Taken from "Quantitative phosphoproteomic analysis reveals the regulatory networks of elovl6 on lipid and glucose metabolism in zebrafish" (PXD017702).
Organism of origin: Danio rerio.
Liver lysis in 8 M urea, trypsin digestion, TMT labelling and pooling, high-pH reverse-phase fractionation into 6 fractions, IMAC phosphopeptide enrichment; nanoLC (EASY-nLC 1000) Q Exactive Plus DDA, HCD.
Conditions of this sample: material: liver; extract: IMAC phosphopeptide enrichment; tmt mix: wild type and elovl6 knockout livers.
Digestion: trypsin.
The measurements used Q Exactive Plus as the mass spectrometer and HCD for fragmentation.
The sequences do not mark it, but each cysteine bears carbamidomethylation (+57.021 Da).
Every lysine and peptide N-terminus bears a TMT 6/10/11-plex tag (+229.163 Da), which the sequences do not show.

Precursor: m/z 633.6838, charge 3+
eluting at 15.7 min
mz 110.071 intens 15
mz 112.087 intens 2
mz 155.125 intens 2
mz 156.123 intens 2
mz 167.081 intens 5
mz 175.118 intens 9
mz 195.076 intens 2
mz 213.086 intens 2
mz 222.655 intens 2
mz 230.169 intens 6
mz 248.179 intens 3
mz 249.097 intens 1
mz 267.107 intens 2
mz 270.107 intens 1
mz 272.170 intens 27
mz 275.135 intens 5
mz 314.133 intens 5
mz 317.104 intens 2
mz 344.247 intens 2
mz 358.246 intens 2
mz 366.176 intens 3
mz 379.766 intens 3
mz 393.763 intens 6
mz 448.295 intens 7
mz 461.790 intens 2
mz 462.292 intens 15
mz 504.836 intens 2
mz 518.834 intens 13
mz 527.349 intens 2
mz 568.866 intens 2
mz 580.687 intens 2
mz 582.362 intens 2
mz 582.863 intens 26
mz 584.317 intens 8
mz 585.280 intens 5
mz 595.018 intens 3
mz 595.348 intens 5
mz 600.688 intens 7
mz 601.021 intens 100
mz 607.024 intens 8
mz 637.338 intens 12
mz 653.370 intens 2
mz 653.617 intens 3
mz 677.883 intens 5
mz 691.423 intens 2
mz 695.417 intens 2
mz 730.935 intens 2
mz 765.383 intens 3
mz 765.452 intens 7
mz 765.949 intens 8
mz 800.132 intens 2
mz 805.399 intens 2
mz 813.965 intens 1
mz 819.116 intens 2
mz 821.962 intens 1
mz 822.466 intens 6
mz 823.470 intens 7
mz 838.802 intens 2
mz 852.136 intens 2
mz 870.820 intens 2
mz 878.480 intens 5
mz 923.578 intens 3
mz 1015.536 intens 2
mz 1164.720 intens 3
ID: KQAHLQPQAS(+79.97)PR (99%)
Theoretical neutral mass: 1898.0293 Da | Intensity explained: 65% | Protein: Tyrosine-protein phosphatase non-receptor type 13 isoform X1 (ptpn13, A0AB32T9N8) | Location: 1608-1619 | Measured neutral mass: 1898.030 Da
Explained peaks:
| m/z | ion |
|---|---|
| 110.071 | Imm-H |
| 112.087 | Imm-R-NH3 |
| 175.118 | y(1) |
| 230.169 | tag ion |
| 272.170 | y(2) |
| 358.246 | b(2)++ |
| 393.763 | b(3)++ |
| 462.292 | b(4)++ |
| 518.834 | b(5)++ |
| 582.863 | b(6)++ |
| 601.021 | parent-H3PO4+++ |
| 637.338 | y(6)-H3PO4 |
| 695.417 | b(8)++ |
| 730.935 | b(9)++ |
| 765.452 | b(10)-H3PO4++ |
| 765.949 | b(10)-H3PO4++ isotope |
| 878.480 | y(8)-H3PO4 |
| 923.578 | b(4) |
| 1015.536 | y(9)-H3PO4 |
| 1164.720 | b(6) |